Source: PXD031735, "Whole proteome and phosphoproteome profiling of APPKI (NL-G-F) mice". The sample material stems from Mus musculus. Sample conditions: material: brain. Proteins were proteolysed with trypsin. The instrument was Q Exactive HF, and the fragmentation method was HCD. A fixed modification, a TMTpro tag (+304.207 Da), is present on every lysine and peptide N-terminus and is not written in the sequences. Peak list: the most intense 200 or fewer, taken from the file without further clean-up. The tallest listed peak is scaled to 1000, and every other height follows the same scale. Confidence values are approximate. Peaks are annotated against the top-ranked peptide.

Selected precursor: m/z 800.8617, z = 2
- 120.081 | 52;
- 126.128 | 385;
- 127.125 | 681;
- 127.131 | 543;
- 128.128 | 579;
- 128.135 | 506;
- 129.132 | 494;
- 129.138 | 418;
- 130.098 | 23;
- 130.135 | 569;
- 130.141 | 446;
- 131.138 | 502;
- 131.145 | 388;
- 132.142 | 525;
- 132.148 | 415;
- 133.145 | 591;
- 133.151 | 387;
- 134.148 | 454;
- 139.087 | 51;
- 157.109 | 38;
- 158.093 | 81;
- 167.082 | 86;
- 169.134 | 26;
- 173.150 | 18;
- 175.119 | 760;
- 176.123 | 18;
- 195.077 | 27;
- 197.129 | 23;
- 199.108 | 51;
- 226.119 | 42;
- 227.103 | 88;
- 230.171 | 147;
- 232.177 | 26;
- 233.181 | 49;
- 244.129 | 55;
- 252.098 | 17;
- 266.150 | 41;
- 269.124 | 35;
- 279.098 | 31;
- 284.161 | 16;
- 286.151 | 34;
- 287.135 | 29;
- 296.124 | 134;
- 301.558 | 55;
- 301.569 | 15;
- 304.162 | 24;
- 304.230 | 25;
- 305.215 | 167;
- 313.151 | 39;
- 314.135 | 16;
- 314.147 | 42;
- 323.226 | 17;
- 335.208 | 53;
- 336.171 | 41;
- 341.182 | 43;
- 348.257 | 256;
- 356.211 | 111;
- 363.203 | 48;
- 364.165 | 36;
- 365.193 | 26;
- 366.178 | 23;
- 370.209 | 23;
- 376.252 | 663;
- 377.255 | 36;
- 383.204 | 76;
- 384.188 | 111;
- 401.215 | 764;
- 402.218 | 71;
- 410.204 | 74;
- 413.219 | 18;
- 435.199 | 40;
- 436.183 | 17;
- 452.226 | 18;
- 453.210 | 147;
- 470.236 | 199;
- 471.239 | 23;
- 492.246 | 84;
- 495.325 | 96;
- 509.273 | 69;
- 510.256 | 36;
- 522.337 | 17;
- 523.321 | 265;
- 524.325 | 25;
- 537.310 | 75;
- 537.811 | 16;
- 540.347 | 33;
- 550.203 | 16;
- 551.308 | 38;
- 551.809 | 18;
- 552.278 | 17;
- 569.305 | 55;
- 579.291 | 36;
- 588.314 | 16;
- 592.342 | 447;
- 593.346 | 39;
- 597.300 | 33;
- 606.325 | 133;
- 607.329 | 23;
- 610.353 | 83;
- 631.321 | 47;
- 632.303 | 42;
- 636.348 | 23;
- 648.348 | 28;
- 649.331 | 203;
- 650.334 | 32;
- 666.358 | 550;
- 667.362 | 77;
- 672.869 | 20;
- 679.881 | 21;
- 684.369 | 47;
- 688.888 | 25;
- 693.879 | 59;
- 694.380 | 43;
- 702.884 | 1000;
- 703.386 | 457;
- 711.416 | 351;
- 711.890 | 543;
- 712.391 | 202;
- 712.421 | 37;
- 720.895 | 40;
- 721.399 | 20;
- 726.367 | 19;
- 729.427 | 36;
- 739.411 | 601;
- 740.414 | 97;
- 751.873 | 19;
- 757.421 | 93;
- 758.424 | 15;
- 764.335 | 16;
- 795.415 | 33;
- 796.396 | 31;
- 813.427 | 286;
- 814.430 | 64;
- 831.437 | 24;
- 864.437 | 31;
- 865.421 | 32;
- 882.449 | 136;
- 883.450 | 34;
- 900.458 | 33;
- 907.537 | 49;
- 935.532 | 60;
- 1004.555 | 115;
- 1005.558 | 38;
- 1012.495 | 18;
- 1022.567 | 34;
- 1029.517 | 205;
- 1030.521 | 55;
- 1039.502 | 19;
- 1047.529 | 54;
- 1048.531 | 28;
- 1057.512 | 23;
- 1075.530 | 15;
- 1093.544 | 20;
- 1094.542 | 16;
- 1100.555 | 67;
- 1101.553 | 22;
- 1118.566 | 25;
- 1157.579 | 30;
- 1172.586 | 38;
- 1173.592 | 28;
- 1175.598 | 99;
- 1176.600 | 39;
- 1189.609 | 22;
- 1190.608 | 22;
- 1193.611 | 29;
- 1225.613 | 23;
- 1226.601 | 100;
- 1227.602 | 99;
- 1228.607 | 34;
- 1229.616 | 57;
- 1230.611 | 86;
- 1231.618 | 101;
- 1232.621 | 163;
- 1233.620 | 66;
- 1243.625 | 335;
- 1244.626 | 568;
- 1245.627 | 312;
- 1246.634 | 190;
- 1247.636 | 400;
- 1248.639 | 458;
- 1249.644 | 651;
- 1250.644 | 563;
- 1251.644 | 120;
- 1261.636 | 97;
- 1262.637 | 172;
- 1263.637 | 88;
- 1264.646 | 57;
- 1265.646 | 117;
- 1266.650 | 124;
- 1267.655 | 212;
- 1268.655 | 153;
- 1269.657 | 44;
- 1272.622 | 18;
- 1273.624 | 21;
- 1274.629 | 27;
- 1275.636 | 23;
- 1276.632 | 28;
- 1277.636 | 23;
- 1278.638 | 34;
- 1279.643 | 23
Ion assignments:
ion	m/z
Imm-F	120.081
reporter ion	126.128
reporter ion	127.125
reporter ion	127.131
reporter ion	128.128
reporter ion	128.135
reporter ion	129.132
reporter ion	129.138
reporter ion	130.135
reporter ion	130.141
reporter ion	131.138
reporter ion	131.145
reporter ion	132.142
reporter ion	132.148
reporter ion	133.145
reporter ion	133.151
reporter ion	134.148
y1-H2O	157.109
y1-NH3	158.093
y1	175.119
y1 13C	176.123
y2-H2O	286.151
y2-NH3	287.135
y2	304.162
cleaved tag	305.215
a1	348.257
b1	376.252
b1 13C	377.255
y3-H2O	383.204
y3-NH3	384.188
y3	401.215
y3 13C	402.218
y4-H3PO4	470.236
y4-H3PO4 13C	471.239
a2	495.325
b2	523.321
b2 13C	524.325
y4-H2O	550.203
y5-H3PO4	569.305
b3-H3PO4	592.342
b3-H3PO4 13C	593.346
y6-H3PO4	666.358
y6-H3PO4 13C	667.362
b4-H3PO4	739.411
b4-H3PO4 13C	740.414
prec-H3PO4++	751.873
y6	764.335
y7-H3PO4	813.427
y7-H3PO4 13C	814.430
b6-H3PO4	935.532
First choice: AFS[+79.9663]FPVS[+79.9663]PER
Reliability: high, 99%
Modified residues: phosphorylation on S3 and phosphorylation on S7
Elemental formula: C61[13C]7H104N14[15N]2O24P2
Theoretical neutral mass: 1599.7060 Da
Intensity explained: 52%
Bonds covered: 6 of 9
From protein: Dapper homolog 3 (Dact3, Q0PHV7)
Species: Mus musculus
Observed mass: 1599.709 Da